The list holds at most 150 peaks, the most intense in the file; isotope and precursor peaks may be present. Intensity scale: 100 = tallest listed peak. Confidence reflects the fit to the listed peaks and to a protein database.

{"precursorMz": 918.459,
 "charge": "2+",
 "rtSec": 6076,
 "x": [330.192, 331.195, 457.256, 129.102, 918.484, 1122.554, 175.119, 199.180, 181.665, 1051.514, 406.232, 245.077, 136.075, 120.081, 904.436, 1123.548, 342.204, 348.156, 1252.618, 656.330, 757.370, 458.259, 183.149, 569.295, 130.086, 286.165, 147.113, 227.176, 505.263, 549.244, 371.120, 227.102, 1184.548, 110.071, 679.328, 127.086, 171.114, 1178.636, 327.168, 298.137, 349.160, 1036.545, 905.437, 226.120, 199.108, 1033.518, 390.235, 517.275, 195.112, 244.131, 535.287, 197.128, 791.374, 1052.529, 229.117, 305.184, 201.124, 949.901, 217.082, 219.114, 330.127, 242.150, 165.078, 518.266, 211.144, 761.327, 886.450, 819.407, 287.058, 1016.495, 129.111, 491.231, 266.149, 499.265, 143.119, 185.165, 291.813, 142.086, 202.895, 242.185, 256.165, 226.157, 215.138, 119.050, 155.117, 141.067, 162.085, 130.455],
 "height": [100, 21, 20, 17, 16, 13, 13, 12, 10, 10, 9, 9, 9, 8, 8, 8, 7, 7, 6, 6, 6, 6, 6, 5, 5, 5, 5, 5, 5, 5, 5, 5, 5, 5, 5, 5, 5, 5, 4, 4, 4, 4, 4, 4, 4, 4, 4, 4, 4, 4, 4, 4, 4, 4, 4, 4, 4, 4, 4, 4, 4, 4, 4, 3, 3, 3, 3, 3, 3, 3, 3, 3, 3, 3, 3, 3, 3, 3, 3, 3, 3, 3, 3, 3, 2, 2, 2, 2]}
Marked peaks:
  147.113 y1 +K
  305.184 y3 +SA
  406.232 y4 +T
  569.295 y5 +Y
  656.330 y6 +S
  757.370 y7 +T
  904.436 y8 +F
  1051.514 y9 +F
  1122.554 y10 +A
  227.176 b2 +IL
  342.204 b3 +D
  129.102 y1-H2O
  130.086 y1-NH3
  201.124 y2-NH3
  1033.518 y9-H2O
  199.180 a2
  226.120 int SGV-H2O
  244.131 int SGV
  120.081 immonium F
  136.075 immonium Y
  905.437 y8 isotope
  1123.548 y10 isotope
Candidate sequences:
1) ILDESGVAFFTSYTSAK (confident)
Chemical formula: C84H126N18O28 | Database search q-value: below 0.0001 | Taxon: Mycobacterium tuberculosis | Order not shown by the fragments: E4-V7, S15-A16

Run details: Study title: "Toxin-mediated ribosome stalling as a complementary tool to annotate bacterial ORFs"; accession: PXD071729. Source species: Mycobacterium tuberculosis H37Rv. For digestion, trypsin was used. MS used: Orbitrap Eclipse.